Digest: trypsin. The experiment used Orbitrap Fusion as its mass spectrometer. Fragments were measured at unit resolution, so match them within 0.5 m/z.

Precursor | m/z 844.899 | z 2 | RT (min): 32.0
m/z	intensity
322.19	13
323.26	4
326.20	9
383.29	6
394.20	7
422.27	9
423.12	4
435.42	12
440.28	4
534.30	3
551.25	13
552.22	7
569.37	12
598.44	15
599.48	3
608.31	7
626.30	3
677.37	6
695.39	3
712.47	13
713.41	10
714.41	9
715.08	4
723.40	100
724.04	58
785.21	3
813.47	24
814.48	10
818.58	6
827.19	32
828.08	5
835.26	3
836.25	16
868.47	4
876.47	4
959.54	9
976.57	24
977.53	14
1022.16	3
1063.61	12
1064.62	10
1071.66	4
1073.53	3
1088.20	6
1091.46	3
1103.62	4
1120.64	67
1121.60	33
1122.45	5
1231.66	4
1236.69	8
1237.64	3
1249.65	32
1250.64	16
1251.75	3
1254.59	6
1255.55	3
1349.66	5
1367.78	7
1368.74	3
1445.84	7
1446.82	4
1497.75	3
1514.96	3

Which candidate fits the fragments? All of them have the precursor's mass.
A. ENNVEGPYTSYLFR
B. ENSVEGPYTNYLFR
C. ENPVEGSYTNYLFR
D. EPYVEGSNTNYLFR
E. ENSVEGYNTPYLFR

Answer: C
Looking at matched b and y ions, we get 11 for A, 16 for B, 20 for C, 12 for D and 11 for E.

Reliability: very high, 99%
Fragment matches:
m/z 723.40: y12²⁺
m/z 1120.64: y9
m/z 1121.60: y9 13C
m/z 1249.65: y10
m/z 813.47: y6
m/z 976.57: y7
m/z 836.25: parent-H2O²⁺
m/z 1250.64: y10 13C
m/z 598.44: y4
m/z 977.53: b9
m/z 551.25: b5-H2O
m/z 322.19: y2
m/z 712.47: y5
m/z 1063.61: y8
m/z 569.37: b5
m/z 435.42: y3
m/z 814.48: y6 13C
m/z 1064.62: y8 13C
m/z 713.41: b7
m/z 959.54: b9-H2O or y7-NH3
m/z 422.27: b4-H2O
m/z 1236.69: b11-H2O
m/z 1445.84: y12
m/z 608.31: b6-H2O
m/z 1367.78: b12
m/z 1254.59: b11
m/z 1349.66: b12-H2O
m/z 1231.66: y10-H2O
m/z 876.47: b8
m/z 1446.82: y12 13C
m/z 440.28: b4
m/z 1103.62: y9-NH3
m/z 1091.46: b10
m/z 1073.53: b10-H2O
m/z 1255.55: b11 13C
m/z 626.30: b6
m/z 1497.75: b13-NH3
m/z 1368.74: b12 13C
m/z 599.48: y4 13C